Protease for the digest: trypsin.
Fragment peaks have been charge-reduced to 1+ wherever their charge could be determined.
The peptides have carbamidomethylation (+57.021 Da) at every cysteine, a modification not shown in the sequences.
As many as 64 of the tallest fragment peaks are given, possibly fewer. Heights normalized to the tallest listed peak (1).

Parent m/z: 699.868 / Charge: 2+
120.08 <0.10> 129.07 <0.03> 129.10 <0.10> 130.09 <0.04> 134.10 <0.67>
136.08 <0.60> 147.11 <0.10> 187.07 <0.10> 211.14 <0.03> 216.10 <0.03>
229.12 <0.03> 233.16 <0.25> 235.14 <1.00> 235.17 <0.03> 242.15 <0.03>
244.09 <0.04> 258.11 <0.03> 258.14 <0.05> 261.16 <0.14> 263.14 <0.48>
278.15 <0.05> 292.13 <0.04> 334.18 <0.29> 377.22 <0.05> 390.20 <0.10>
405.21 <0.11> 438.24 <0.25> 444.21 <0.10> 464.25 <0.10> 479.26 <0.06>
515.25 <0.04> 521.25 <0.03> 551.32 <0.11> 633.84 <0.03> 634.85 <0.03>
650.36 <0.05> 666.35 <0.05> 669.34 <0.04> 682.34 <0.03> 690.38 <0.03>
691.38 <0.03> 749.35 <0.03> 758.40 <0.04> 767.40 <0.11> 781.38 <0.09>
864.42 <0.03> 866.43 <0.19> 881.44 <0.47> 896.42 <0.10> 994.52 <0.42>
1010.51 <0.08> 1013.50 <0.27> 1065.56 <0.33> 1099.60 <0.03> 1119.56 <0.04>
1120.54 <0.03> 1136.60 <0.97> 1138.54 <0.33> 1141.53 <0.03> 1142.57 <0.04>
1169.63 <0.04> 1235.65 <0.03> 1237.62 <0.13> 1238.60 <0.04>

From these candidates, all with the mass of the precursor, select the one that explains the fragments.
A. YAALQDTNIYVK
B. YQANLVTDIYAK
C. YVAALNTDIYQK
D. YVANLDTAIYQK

Which one? C, YVAALNTDIYQK. How many b and y ions match? 2 for A, 3 for B, 13 for C and 8 for D.

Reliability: near certain
Peak labels: 235.14 is a2+; 1136.60 is y10+; 136.08 is imm. Y; 263.14 is b2+; 881.44 is y7+; 994.52 is y8+; 1065.56 is y9+; 334.18 is b3+; 438.24 is y3+; 767.40 is y6+; 551.32 is y4+; 405.21 is b4+; 147.11 is y1+; 129.10 is y1-H2O+; 666.35 is y5+; 377.22 is a4+; 258.14 is y2-NH3+; 1119.56 is y10-NH3+; 130.09 is y1-NH3+; 292.13 is internal YQ; 216.10 is internal NT; 864.42 is y7-NH3+; 242.15 is internal VAA; 229.12 is internal DI; 1235.65 is y11+